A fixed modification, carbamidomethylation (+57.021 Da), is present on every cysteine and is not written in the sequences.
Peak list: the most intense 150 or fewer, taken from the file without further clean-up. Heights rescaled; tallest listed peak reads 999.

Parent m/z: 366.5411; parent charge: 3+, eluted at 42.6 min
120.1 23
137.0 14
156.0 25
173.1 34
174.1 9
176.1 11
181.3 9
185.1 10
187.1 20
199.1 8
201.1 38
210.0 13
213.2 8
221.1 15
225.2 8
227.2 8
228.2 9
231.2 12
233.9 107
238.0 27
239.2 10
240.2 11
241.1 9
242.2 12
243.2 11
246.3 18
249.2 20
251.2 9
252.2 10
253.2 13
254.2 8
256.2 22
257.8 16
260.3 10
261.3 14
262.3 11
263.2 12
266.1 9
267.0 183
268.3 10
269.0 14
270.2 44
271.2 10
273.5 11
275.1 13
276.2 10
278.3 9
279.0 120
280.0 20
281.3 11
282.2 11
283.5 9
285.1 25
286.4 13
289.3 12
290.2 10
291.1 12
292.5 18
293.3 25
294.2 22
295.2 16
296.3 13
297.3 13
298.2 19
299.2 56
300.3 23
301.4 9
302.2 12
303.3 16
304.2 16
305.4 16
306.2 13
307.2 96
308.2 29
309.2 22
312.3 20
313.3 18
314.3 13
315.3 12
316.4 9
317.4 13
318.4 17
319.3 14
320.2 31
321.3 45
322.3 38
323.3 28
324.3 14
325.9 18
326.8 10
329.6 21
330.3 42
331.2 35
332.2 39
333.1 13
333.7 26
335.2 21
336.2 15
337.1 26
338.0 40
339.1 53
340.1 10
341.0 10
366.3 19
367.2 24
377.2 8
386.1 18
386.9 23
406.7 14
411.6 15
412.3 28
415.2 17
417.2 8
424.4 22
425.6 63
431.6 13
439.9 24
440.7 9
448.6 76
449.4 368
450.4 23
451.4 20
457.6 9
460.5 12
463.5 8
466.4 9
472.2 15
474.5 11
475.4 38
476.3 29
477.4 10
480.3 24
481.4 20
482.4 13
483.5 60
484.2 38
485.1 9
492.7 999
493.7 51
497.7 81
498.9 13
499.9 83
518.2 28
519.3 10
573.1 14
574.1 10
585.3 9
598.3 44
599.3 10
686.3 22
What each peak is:
412.3 y3
449.4 y7++
492.7 y8++
201.1 b2
686.3 b6
233.9 y4-NH3++
173.1 a2
Proposed peptide: ISYK[+8.0142]DAINR[+10.0083]
Match confidence: high, 95%
Error: +1.7 ppm
From protein: Desmoplakin (DSP, P15924)
Location: 2783-2791
Taxon: Homo sapiens
Measured neutral mass: 1096.601 Da

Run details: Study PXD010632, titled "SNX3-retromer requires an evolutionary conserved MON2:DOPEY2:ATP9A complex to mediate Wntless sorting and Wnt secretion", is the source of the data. Biological source: Homo sapiens. SILAC-labelled (light/medium/heavy) RPE-1 cells lysed in NP40 buffer; GFP nanotrap immunoisolation; pooled beads eluted in LDS buffer; SDS-PAGE separation; LC-MS/MS on LTQ Orbitrap Velos. Conditions of this sample: strain: RPE-1; material: cell lysate; extract: GFP nanotrap immunoprecipitation; silac channels: GFP (light), GFP-SNX3 (medium), GFP-SNX12 (heavy). Enzyme: trypsin. Spectra from LTQ Orbitrap Velos, fragmentation method CID. Fragment m/z values are accurate only to about 0.5.